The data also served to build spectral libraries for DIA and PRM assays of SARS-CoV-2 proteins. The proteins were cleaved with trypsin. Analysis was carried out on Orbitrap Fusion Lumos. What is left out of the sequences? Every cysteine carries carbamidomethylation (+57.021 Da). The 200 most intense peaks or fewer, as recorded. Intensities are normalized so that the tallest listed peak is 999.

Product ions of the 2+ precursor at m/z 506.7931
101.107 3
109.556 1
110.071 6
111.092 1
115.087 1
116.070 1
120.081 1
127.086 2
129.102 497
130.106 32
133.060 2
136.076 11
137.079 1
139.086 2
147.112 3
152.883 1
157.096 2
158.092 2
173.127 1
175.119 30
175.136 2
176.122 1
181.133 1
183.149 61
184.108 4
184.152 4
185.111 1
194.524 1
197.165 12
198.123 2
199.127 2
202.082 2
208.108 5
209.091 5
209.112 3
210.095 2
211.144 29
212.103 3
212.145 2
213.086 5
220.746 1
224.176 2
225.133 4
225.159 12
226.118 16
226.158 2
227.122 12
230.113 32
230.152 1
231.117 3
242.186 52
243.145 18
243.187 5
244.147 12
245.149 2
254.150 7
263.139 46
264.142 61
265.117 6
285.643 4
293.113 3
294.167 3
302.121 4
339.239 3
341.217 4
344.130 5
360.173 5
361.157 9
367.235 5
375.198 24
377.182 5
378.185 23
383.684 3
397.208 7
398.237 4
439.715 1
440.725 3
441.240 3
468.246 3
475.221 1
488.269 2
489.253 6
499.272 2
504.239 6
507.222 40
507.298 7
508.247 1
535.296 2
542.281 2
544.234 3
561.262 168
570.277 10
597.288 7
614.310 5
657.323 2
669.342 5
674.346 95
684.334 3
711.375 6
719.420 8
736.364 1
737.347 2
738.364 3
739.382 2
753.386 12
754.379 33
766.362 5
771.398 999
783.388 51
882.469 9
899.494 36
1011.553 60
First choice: LKPLGEAER (prob. 99%)
Mods: none
Calculated mass: 1011.5713 Da
Backbone bonds with an ion: 7 of 8
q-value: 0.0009
Observed mass: 1011.572 Da
Residues the ladder does not order: A7-E8
Identified fragments:
mz,ion
175.119,y1
375.198,y3
504.239,y4
561.262,y5
674.346,y6
771.398,y7
899.494,y8
242.186,b2
339.239,b3
158.092,y1-NH3
544.234,y5-NH3
657.323,y6-NH3
753.386,y7-H2O
754.379,y7-NH3
882.469,y8-NH3
224.176,b2-H2O
225.159,b2-NH3
183.149,internal PL-CO
211.144,internal PL
397.208,internal PLGE
468.246,internal PLGEA
597.288,internal PLGEAE
101.107,imm. K
176.122,y1 M+1
184.152,internal PL-CO M+1
212.145,internal PL M+1
243.187,b2 M+1